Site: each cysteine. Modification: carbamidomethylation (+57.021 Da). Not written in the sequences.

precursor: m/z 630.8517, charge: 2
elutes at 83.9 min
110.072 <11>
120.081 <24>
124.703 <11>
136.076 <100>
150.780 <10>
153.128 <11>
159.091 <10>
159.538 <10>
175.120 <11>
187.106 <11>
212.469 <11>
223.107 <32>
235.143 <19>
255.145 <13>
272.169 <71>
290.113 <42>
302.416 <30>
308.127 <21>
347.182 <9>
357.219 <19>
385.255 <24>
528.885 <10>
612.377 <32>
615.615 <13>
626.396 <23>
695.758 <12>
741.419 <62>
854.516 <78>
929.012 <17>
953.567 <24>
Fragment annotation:
175.120 → y1 +R
272.169 → y2 +P
385.255 → y3 +L
626.396 → y5 +QI
741.419 → y6 +D
854.516 → y7 +L
953.567 → y8 +V
308.127 → b3 +GSY
255.145 → y2-NH3
290.113 → b3-H2O
136.076 → Y immonium
Suggested sequence: GSYVLDQILPR
P(correct): 0.99
Formula: C57H93N15O17; Matched intensity: 61%; Protein match: Kallistatin (SERPINA4, P29622); Protein positions: 325-335; Peptide ends: one end was not made by the enzyme; Order taken from the database: G1-Y3, Q7-I8

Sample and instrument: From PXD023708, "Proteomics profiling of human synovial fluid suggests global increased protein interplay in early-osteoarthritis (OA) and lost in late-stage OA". Species: Homo sapiens. Sample details: material: synovial fluid; clinical group: knee osteoarthritis. The protein sample was treated with trypsin for digestion. MS2 spectra: HCD, acquired on Q Exactive HF-X.